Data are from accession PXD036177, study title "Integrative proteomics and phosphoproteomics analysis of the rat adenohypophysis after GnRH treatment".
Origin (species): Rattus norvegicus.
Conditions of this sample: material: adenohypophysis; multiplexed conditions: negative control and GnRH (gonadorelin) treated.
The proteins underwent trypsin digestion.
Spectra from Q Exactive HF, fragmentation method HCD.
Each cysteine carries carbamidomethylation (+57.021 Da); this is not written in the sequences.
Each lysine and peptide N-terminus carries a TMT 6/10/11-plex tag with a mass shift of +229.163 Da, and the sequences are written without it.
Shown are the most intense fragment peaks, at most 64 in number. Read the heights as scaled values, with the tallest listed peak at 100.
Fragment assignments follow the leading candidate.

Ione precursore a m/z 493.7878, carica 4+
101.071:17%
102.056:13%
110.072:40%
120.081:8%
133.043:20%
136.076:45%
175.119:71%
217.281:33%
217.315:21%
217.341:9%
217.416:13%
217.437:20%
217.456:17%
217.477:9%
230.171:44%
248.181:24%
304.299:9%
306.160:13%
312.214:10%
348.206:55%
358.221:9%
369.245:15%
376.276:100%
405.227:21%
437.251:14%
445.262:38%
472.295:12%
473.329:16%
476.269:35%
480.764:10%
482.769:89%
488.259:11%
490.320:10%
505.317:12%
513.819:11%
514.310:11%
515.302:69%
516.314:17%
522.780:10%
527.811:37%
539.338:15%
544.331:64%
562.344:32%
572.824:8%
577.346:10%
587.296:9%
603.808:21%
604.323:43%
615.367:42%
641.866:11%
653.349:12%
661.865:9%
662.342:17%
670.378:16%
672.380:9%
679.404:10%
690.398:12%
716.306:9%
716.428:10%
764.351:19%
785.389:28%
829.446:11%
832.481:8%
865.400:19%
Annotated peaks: 376.276 [y1]; 505.317 [y2]; 562.344 [y3]; 690.398 [y5]; 653.349 [y11²⁺]; 527.811 [b8²⁺]; 577.346 [b9²⁺]; 641.866 [b10²⁺]; 670.378 [b11²⁺]; 544.331 [y3-H2O]; 615.367 [y4-H2O]; 672.380 [y5-H2O]; 661.865 [b11-NH3²⁺]; 101.071 [imm(Q)]; 102.056 [imm(E)]; 230.171 [intact tag]
Top candidate: LRPAATSQVEGAGEK
Conf.: 99%
Molecular formula: C79[13C]8H148N22[15N]2O27; Theoretical neutral mass: 1971.1155 Da; Error: +3.3 ppm; Matched intensity: 30%; Cleavages seen: 8 of 14; Taxon: Rattus norvegicus; Precursor neutral mass: 1971.122 Da
Looks chimeric with: AGSVATCQAVMR (3+), giving 175.119 [y1]; 306.160 [y2]; 405.227 [y3]; 445.262 [b3]; 604.323 [y5]; 764.351 [y6]; 865.400 [y7]